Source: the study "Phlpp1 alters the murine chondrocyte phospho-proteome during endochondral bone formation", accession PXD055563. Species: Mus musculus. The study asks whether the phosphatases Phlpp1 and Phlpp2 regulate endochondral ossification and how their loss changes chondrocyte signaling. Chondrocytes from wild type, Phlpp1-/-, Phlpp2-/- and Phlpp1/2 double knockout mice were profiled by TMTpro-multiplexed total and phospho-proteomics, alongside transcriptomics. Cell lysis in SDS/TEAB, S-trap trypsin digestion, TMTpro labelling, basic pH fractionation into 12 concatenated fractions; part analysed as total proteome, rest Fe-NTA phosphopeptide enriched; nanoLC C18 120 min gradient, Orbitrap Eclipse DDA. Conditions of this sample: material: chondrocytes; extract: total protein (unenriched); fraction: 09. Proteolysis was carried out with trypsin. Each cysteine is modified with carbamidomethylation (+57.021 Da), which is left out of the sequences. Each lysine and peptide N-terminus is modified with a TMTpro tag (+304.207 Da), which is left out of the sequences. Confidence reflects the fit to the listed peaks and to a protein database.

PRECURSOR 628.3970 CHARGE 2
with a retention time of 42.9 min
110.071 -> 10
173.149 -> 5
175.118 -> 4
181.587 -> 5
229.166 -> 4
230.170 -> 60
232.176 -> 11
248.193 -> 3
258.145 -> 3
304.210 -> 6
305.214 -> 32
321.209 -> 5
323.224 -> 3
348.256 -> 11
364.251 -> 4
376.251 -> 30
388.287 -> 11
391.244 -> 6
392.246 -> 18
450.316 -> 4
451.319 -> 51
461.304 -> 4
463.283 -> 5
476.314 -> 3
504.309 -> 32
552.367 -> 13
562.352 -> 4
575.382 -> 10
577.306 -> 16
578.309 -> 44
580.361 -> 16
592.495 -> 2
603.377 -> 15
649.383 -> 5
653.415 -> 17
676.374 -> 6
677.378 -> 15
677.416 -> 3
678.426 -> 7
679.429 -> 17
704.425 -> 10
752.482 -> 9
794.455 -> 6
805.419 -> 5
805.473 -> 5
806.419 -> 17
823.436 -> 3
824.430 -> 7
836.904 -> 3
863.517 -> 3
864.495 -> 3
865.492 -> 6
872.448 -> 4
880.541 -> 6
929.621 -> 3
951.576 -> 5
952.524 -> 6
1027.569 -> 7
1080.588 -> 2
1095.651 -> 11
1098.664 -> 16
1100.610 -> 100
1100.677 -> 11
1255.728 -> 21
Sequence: AAGSLTK, probability 0.85
Mods: only the fixed ones; Monoisotopic mass: 1254.7793 Da; Explained intensity: 26%; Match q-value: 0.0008; Source protein: Cilia- and flagella-associated protein 61 (Cfap61, Q8CEL2); Protein positions: 991-997; Taxon: Mus musculus
Assigned peaks: 451.319 (y1), 552.367 (y2), 752.482 (y4), 880.541 (y6), 376.251 (b1), 504.309 (b3), 704.425 (b5), 805.473 (b6), 863.517 (y6-NH3), 348.256 (a1), 476.314 (a3), 258.145 (internal GSL), 305.214 (whole tag)